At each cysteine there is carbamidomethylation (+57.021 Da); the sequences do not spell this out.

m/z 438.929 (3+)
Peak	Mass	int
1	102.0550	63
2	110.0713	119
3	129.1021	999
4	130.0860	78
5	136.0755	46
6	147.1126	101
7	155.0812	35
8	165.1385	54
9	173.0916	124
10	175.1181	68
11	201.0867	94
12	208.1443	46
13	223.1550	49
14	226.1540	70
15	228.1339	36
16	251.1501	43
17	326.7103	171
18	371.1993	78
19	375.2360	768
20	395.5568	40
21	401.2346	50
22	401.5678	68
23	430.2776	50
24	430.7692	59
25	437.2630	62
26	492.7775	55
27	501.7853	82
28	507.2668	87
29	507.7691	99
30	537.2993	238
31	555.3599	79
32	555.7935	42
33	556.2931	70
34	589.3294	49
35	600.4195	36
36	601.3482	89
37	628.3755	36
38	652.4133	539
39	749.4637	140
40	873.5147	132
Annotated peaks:
y1: 147.1126
y5: 600.4195
y8: 873.5147
y8²⁺: 437.2630
y9²⁺: 501.7853
y10²⁺: 537.2993
y11²⁺: 601.3482
y11³⁺: 401.2346
b9²⁺: 492.7775
y1-H2O: 129.1021
y1-NH3: 130.0860
imm E: 102.0550
y11³⁺+i: 401.5678
Proposed sequence: LKAEGSEIRLAK
Confidence: 99%
Modified residues: none; Molecular formula: C57H103N17O18; Calculated monoisotopic mass: 1313.7667 Da; Backbone bonds with an ion: 7 of 11; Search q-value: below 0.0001; Measured neutral mass: 1313.765 Da; Order taken from the database: G5-E7, I8-R9, L10-A11

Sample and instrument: Organisms in this study: Homo sapiens and Mus musculus. The protease here was trypsin. Instrument: Q Exactive.